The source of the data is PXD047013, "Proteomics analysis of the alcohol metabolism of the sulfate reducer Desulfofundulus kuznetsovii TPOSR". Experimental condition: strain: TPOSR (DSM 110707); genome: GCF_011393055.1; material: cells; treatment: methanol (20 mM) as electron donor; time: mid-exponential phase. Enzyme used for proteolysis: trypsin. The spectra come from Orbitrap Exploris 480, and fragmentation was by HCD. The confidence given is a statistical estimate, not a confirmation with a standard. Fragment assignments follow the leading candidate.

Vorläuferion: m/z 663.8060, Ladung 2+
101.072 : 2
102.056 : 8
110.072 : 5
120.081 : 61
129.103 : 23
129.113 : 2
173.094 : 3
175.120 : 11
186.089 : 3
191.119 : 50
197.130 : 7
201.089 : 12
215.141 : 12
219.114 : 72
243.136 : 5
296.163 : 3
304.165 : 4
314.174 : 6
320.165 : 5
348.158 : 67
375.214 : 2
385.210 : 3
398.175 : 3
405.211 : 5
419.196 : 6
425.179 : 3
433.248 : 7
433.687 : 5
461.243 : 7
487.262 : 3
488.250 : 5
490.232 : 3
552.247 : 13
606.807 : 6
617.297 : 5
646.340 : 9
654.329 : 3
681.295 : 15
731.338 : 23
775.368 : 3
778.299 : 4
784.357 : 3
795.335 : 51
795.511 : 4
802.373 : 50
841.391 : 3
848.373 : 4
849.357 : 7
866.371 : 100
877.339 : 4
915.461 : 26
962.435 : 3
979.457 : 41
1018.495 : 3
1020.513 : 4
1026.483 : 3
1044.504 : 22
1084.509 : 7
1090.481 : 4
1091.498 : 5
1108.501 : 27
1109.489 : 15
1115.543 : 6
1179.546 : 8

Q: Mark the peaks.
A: 175.120 is y1; 304.165 is y2; 405.211 is y3; 552.247 is y4; 681.295 is y5; 795.335 is y6; 398.175 is y6^2+; 866.371 is y7; 433.687 is y7^2+; 979.457 is y8; 490.232 is y8^2+; 1108.501 is y9; 1179.546 is y10; 219.114 is b2; 348.158 is b3; 461.243 is b4; 775.368 is b7; 488.250 is y4-64; 731.338 is y6-64; 802.373 is y7-64; 425.179 is y7-17^2+; 915.461 is y8-64; 962.435 is y8-17; 1044.504 is y9-64; 1090.481 is y9-18; 1115.543 is y10-64; 191.119 is a2; 320.165 is a3; 433.248 is a4; 173.094 is int. AE-28; 186.089 is int. AN; 201.089 is int. AE; 215.141 is int. EI-28; 243.136 is int. EI; 296.163 is int. AEI-18; 314.174 is int. AEI; 385.210 is int. AEIA; 102.056 is imm(E); 120.081 is imm(F); 129.113 is imm(R)

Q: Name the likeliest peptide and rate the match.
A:
#1 FAEIANEM[Oxidation]TER | very high

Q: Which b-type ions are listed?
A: b2, b3, b4 and b7.

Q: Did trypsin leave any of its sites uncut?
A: Missed sites: 0.

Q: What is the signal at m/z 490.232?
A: That peak, m/z 490.232, is y8^2+: the last 8 residues (IANEMTER), charge 2+.